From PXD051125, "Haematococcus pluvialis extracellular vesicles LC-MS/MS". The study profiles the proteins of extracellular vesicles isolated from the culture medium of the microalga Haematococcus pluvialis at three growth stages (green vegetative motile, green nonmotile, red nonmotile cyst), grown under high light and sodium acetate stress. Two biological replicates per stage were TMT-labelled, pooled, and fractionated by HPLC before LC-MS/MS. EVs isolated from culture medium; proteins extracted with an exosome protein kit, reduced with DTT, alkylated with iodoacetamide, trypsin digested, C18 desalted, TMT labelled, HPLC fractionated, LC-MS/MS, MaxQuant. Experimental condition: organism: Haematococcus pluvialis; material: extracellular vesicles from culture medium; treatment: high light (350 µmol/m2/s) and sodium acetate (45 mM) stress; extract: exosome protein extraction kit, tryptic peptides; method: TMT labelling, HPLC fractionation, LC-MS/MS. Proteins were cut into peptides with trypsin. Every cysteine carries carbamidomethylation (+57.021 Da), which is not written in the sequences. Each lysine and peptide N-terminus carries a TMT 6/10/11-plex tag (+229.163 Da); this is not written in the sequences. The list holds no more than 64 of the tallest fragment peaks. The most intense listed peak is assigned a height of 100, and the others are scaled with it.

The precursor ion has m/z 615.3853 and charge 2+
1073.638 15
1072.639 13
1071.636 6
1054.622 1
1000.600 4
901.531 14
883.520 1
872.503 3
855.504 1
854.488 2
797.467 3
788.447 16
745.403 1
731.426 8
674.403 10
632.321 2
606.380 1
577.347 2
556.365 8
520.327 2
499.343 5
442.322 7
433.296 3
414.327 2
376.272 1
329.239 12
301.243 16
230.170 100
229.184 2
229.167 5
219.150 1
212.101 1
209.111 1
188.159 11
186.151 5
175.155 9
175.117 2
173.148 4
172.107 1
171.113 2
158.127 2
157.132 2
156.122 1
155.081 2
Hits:
- VLGGPGSGK | confident, 99%
Mods: only the fixed ones
Formula: C49[13C]8H98N12[15N]2O15
Calculated mass: 1228.7545 Da
Precursor error: +1.2 ppm
Explained intensity: 69%
Bonds covered: 8 of 8
Termini: one end was not made by the enzyme
Marked peaks:
y1: 376.272
y2: 433.296
y3: 520.327
y4: 577.347
y5: 674.403
y6: 731.426
y7: 788.447
y8: 901.531
b1: 329.239
b2: 442.322
b3: 499.343
b4: 556.365
b7: 797.467
b8: 854.488
y8-H2O: 883.520
a1: 301.243
a2: 414.327
parent-H2O++: 606.380
GGP internal: 212.101
cleaved tag: 230.170